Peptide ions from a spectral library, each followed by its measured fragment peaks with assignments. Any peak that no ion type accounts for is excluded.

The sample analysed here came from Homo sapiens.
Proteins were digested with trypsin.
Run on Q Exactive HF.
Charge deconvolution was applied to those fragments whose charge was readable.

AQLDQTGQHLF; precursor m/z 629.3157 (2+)
166.085; 4 <y1>
172.109; 6 <a2>
183.076; 50 <b2-NH3>
200.103; 100 <b2>
313.186; 10 <b3>
323.144; 10 <int. GQH>
357.175; 4 <int. QLD>
416.230; 36 <y3>
424.193; 6 <int. TGQH>
428.210; 4 <b4>
436.229; 6 <int. GQHL>
601.312; 15 <y5>
702.356; 16 <y6>
812.402; 10 <y7-H2O>
813.390; 11 <y7-NH3>
830.411; 6 <y7>
945.440; 30 <y8>
1058.521; 28 <y9>
Conf.: 99%

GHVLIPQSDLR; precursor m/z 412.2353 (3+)
158.093; 5 <y1-NH3>
167.093; 7 <a2>
175.119; 32 <y1>
195.088; 45 <b2>
198.125; 6 <int. PQ-CO>
201.123; 16 <int. DL-CO>
226.118; 11 <int. PQ>
229.119; 7 <int. DL>
288.203; 100 <y2>
294.155; 79 <b3>
349.184; 6 <y6-H2O++>
358.192; 8 <y6++>
407.238; 47 <b4>
490.260; 23 <y4>
492.325; 6 <a5>
520.322; 25 <b5>
601.292; 14 <y5-NH3>
618.317; 19 <y5>
715.370; 15 <y6>
Conf.: 99%